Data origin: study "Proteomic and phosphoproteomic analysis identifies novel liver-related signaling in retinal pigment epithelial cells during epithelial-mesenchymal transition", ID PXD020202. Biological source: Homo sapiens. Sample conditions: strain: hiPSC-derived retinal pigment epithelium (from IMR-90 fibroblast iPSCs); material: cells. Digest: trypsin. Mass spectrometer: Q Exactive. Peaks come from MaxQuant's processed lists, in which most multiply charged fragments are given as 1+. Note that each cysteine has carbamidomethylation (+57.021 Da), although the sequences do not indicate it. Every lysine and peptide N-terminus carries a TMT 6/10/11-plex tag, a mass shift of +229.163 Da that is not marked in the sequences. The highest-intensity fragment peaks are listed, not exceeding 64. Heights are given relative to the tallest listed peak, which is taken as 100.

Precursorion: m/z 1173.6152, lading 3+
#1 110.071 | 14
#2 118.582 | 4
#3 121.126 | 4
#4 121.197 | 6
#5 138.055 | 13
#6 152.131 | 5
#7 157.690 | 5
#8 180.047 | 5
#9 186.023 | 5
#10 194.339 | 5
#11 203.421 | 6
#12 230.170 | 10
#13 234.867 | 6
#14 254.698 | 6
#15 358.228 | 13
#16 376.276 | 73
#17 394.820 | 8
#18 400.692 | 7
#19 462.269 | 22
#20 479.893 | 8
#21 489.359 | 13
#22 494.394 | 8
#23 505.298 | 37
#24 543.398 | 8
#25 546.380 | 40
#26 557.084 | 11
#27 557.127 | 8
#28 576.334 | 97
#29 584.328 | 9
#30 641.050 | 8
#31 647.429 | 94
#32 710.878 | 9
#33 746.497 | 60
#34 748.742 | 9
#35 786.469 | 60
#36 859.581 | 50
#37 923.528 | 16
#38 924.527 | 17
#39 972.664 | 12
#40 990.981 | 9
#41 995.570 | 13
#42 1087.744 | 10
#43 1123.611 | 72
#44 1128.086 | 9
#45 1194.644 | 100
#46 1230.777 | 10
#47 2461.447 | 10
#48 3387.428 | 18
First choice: QFAPIHAEAPEFMEM(+15.99)SVEQEILVTGIK
Estimated probability: 50%
Could also be: QFAPIHAEAPEFM(+15.99)EMSVEQEILVTGIK, probability 50%
From protein: ATP synthase F(1) complex subunit beta, mitochondrial (ATP5F1B, P06576); Organism: Homo sapiens
Annotated peaks (best match): 110.071 -> imm. H, 230.170 -> cleaved tag, 358.228 -> b1, 376.276 -> y1, 462.269 -> b6²⁺, 489.359 -> y2, 505.298 -> b2, 546.380 -> y3, 576.334 -> b3, 647.429 -> y4, 710.878 -> b11²⁺, 746.497 -> y5, 786.469 -> b5, 859.581 -> y6, 923.528 -> b6, 924.527 -> b6 isotope, 972.664 -> y7, 1123.611 -> b8, 1194.644 -> b9